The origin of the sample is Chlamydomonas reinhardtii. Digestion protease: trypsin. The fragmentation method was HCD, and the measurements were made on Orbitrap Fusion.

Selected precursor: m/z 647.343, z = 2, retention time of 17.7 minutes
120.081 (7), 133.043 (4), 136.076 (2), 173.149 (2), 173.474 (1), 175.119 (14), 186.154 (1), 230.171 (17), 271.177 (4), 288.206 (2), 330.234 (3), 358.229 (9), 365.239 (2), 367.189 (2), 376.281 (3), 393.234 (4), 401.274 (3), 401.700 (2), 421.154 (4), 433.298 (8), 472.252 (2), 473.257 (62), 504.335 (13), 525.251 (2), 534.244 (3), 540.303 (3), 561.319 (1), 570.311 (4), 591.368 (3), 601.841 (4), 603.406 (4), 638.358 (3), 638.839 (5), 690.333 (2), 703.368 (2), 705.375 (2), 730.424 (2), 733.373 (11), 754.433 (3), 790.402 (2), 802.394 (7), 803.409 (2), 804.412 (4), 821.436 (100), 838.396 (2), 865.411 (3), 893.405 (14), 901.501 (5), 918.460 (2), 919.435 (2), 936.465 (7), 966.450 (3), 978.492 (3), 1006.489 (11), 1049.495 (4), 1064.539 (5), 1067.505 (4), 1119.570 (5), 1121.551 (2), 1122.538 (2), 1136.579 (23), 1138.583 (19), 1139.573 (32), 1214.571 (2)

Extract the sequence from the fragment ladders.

The uncharged mass of the precursor at m/z 647.343 (2+) is 1292.671 Da.

y series from the C-terminal end, starting value H2O + H+ (19.018):
y1 175.119: +156.101 = R
y2 288.206: +113.087 = L/I
y4 561.319: +273.113 = maybe C(+57.02) + L/I, or S + W; order not shown
y6 821.436: +260.117 = maybe L/I + M(+15.99), or P + Y; order not shown
y7 936.465: +115.029 = D
How far from the last y ion to MH+? 357.21 = Q with the terminal +229.16

Take a proton (1.007) as the start and read the b series from the N-terminus:
b1 358.229: +357.222 = Q with the terminal +229.16
b2 473.257: +115.028 = D
b3 570.311: +97.054 = P
b4 733.373: +163.062 = Y
b5 893.405: +160.032 = C(+57.02)
b6 1006.489: +113.084 = L/I
b7 1119.570: +113.081 = L/I
From the final b ion to the full peptide (MH+, water subtracted): 156.10 = R

The spectrum is assigned to [+229.1629]-QDPYC[+57.0215]IIR, calculated mass 1292.675 Da. The masses do not tell L from I, so that choice is not read from the ladders.

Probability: 99%
Peak annotations:
* 175.119 = y1
* 288.206 = y2
* 561.319 = y4
* 821.436 = y6
* 936.465 = y7
* 358.229 = b1
* 473.257 = b2
* 570.311 = b3
* 733.373 = b4
* 893.405 = b5
* 1006.489 = b6
* 1119.570 = b7
* 271.177 = y2-NH3
* 804.412 = y6-NH3
* 918.460 = y7-H2O
* 919.435 = y7-NH3
* 330.234 = a1
* 705.375 = a4
* 865.411 = a5
* 978.492 = a6
* 638.839 = prec-NH3++
* 421.154 = int(PYC[+57.0215])
* 534.244 = int(PYC[+57.0215]I)
* 133.043 = Imm-C(cam)
* 136.076 = Imm-Y
* 230.171 = tag ion